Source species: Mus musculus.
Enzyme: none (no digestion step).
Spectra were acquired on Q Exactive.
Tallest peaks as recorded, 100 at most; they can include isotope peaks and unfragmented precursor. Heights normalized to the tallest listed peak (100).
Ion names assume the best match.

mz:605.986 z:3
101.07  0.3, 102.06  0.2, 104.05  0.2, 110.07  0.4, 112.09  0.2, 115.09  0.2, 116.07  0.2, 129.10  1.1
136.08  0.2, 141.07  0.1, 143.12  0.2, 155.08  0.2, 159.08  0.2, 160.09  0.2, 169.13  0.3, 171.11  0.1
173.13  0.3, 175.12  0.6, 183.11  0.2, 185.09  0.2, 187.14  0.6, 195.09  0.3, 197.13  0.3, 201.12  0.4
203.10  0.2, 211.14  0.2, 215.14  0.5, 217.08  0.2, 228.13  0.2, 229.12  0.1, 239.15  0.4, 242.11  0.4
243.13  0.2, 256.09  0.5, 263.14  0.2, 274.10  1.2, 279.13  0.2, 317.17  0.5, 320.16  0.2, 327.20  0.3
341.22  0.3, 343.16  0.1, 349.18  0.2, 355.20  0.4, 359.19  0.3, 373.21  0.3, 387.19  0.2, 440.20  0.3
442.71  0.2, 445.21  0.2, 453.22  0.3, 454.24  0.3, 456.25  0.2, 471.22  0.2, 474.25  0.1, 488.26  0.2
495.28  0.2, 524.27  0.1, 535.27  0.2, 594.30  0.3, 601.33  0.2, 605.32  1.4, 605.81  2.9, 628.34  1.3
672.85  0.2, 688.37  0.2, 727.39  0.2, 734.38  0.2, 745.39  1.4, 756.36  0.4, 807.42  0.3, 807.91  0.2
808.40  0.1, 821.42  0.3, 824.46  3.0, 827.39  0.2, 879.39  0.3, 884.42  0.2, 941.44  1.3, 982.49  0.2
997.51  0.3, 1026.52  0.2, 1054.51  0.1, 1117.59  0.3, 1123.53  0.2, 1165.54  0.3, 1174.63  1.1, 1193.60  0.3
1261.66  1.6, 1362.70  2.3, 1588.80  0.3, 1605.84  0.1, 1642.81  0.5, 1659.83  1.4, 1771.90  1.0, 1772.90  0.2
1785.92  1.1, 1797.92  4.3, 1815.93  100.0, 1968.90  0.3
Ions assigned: 1815.93 -> precursor, 1362.70 -> y(15), 1261.66 -> y(14), 745.39 -> y(7)-NH3, 941.44 -> b(11), 1174.63 -> y(13), 175.12 -> y(1), 756.36 -> b(8), 1588.80 -> y(17)-NH3, 1117.59 -> y(12), 101.07 -> Imm-Q, 821.42 -> b(18) 2+, 373.21 -> y(7)-NH3 2+, 454.24 -> b(4), 688.37 -> y(6)-NH3, 349.18 -> y(3), 112.09 -> Imm-R-NH3, 183.11 -> a(2), 495.28 -> y(10) 2+, 884.42 -> b(10), 471.22 -> b(11) 2+, 601.33 -> y(5)-NH3, 488.26 -> y(4)-NH3, 672.85 -> y(15)-H2O 2+, 734.38 -> b(16) 2+, 442.71 -> b(10) 2+, 827.39 -> b(9), 1054.51 -> b(12), 1605.84 -> y(17)
Candidates:
* [Gln->pyro-Glu]-QVSRTSGGAGGLGSLRSSR (confidence 0.60)
* another sequence or form (confidence 0.40)
Observed mass: 1814.936 Da
Likely interfering peptide: ASDLPVPAEGVR (2+, m/z 605.82): 159.08 -> b(2), 274.10 -> b(3), 387.19 -> b(4), 628.34 -> y(6), 824.46 -> y(8)